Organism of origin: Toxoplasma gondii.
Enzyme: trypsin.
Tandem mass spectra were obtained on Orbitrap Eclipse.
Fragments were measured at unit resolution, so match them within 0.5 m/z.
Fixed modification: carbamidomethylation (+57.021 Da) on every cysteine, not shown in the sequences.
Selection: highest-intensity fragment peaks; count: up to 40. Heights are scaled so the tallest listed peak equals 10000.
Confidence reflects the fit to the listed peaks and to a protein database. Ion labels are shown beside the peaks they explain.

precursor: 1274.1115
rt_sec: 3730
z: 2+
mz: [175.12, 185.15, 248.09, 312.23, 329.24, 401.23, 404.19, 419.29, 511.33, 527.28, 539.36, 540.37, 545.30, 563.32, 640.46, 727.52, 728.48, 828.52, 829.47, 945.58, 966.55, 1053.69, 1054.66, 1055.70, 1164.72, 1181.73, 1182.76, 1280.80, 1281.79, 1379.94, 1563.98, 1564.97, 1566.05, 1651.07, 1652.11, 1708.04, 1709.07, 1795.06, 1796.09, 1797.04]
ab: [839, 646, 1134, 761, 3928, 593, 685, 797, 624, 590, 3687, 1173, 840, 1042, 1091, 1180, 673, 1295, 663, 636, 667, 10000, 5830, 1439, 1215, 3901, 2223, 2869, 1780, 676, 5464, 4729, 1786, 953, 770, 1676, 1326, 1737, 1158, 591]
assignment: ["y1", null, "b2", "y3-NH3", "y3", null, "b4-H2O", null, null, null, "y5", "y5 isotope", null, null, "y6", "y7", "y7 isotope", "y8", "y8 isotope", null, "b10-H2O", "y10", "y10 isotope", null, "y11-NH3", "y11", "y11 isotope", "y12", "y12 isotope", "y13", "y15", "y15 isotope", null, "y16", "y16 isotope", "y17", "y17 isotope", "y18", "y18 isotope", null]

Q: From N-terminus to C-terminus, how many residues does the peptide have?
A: The peptide is 25 residues long.

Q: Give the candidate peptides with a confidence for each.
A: SCSSPSFSGSPSVVQPQTSTPLPGR
ID confidence: almost certain, 99%

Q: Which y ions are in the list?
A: y1, y3, y5, y6, y7, y8, y10, y11, y12, y13, y15, y16, y17 and y18.

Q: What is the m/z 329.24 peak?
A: The annotation at m/z 329.24 is y3, which stands for the last 3 residues (PGR), charge 1+.

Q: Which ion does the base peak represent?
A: The signal at m/z 1053.69 corresponds to y10, namely the last 10 residues (PQTSTPLPGR), charge 1+.